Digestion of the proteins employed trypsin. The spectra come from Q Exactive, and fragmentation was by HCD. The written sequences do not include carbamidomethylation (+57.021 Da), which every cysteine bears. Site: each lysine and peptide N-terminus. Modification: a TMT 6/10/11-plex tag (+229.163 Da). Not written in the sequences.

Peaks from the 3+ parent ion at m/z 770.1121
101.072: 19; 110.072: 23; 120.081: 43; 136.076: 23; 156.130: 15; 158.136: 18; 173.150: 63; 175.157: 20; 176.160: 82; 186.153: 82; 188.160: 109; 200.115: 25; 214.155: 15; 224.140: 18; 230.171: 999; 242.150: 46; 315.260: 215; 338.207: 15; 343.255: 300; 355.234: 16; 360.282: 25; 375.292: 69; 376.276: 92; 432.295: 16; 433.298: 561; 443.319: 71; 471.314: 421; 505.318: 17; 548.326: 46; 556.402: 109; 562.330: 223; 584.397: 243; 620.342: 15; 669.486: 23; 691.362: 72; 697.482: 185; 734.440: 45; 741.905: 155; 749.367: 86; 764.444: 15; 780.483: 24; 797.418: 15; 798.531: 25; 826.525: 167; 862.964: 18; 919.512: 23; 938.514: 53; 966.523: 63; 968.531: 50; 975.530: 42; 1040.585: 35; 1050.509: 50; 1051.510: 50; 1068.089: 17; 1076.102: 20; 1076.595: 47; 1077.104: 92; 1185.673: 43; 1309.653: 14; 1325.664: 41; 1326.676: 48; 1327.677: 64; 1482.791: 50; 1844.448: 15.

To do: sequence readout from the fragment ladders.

At charge 3+, a precursor m/z of 770.1121 gives a neutral mass of 2307.314 Da.

Start at 19.018 (water plus a proton) and follow the y series from the C-terminus:
y1 376.276: +357.258 = K(+229.16)
y2 433.298: +57.022 = G
y3 548.326: +115.028 = D
y(n) 1482.791: +934.465 = a gap, left open
From the final y ion to the whole peptide (MH+): 825.53 = a gap, left open

b series, read from the N-terminus, beginning at a proton (1.007):
b1 343.255: +342.248 = L/I with the terminal +229.16
b2 471.314: +128.059 = Q
b3 584.397: +113.083 = L/I
b4 697.482: +113.085 = L/I
b5 826.525: +129.043 = E
b(n) 1185.673: +359.148 = a gap, left open

Given the precursor mass, the b ion at 1185.673 and the y ion at 548.326 break bonds that are 575.33 apart: a gap, left open

Partial sequence: LQLLE[359.148][575.33]DGK. L is written for L/I.

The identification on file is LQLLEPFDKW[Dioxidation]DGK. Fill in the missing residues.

359.148 Da is PFD, whose residues add up to 359.148.
575.33 Da is K[TMT6plex]W[Dioxidation], whose residues add up to 575.327.
The whole peptide comes to 2307.308 Da, against 2307.314 measured.

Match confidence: 90%
Peak labels:
mz,ion
101.072,imm. Q
120.081,imm. F
214.155,int(QL-CO)
230.171,cleaved tag
242.150,int(QL)
315.260,a1
343.255,b1
355.234,int(QLL)
376.276,y1
433.298,y2
443.319,a2
471.314,b2
548.326,y3
556.402,a3
562.330,y5(2+)
584.397,b3
669.486,a4
691.362,int(DKW[Dioxidation])
697.482,b4
741.905,y8(2+)
749.367,y4-NH3
797.418,y9-H2O(2+)
798.531,a5
826.525,b5
862.964,y10(2+)
919.512,y11(2+)
938.514,b11(2+)
1050.509,int(PFDKW[Dioxidation]D)
1051.510,int(PFDKW[Dioxidation]D) 13C
1185.673,b8
1482.791,y8